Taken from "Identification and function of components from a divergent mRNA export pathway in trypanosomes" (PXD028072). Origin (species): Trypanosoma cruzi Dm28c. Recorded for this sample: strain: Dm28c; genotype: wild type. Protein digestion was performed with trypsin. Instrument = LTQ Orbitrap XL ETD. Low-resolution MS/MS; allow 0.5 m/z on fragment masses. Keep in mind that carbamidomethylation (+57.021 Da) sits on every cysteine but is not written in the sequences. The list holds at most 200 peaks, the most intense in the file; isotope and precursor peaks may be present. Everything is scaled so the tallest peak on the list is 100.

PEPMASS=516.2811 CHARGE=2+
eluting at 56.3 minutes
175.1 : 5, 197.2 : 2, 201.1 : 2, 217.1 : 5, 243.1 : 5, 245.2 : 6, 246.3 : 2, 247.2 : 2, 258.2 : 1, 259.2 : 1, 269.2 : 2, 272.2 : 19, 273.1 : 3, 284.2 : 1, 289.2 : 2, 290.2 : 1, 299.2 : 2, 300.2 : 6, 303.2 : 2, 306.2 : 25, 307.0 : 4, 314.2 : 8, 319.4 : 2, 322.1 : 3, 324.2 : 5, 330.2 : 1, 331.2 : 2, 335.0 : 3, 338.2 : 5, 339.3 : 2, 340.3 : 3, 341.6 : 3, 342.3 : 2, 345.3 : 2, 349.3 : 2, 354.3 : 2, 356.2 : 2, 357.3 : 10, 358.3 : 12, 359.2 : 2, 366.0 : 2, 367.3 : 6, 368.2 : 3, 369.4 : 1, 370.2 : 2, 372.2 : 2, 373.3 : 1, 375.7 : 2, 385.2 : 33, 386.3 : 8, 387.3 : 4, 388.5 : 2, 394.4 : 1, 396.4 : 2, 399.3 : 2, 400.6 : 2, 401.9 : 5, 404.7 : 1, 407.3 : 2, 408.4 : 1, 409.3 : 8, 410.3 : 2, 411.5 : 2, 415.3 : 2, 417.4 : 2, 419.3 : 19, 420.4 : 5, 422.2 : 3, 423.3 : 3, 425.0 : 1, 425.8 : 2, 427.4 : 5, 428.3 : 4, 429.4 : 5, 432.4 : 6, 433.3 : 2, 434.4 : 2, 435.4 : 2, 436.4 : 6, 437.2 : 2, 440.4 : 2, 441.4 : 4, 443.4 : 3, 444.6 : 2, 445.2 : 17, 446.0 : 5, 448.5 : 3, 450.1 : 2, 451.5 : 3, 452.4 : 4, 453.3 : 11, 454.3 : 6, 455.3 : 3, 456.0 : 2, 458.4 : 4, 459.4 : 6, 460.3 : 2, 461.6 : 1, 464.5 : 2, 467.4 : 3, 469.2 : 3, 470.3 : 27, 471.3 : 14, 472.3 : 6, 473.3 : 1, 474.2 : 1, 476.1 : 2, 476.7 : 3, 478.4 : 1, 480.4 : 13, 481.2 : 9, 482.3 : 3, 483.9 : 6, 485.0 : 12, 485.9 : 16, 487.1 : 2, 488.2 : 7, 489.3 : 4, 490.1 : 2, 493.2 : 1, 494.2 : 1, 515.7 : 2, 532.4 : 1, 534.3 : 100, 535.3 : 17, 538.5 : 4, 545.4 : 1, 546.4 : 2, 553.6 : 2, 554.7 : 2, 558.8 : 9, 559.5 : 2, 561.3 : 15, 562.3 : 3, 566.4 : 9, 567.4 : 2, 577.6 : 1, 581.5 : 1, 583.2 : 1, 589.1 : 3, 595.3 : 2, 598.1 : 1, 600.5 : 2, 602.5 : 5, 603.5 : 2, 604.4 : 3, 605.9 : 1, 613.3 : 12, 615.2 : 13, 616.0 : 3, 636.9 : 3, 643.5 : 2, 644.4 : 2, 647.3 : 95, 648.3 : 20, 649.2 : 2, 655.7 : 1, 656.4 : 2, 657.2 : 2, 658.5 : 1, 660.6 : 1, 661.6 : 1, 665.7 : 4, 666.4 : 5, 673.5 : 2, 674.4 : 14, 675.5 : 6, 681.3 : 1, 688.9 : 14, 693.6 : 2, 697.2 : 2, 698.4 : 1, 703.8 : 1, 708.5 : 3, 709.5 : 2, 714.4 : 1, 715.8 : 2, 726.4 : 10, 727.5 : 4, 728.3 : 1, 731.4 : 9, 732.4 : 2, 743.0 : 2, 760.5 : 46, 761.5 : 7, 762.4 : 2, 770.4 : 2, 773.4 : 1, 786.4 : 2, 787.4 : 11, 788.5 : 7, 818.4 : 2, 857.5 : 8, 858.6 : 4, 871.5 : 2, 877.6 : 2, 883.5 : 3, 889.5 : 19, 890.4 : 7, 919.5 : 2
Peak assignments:
| m/z | ion |
|---|---|
| 175.1 | y1 |
| 272.2 | b3 |
| 289.2 | y2-NH3 |
| 306.2 | y2 |
| 385.2 | b4 |
| 386.3 | b4+i |
| 419.3 | y3 |
| 420.4 | y3+i |
| 445.2 | y7^2 |
| 470.3 | a5 |
| 534.3 | y4 |
| 535.3 | y4+i |
| 595.3 | b6-H2O |
| 613.3 | b6 |
| 647.3 | y5 |
| 648.3 | y5+i |
| 726.4 | b7 |
| 727.5 | b7+i |
| 760.5 | y6 |
| 761.5 | y6+i |
| 857.5 | b8 |
| 858.6 | b8+i |
| 889.5 | y7 |
| 890.4 | y7+i |
Proposed peptide: AAELLDIMR
Estimated confidence: 99%
Modifications: none; Elemental formula: C44H78N12O14S; Monoisotopic mass: 1030.5481 Da; Mass error: -0.5 ppm; Backbone bonds with an ion: 7 of 8; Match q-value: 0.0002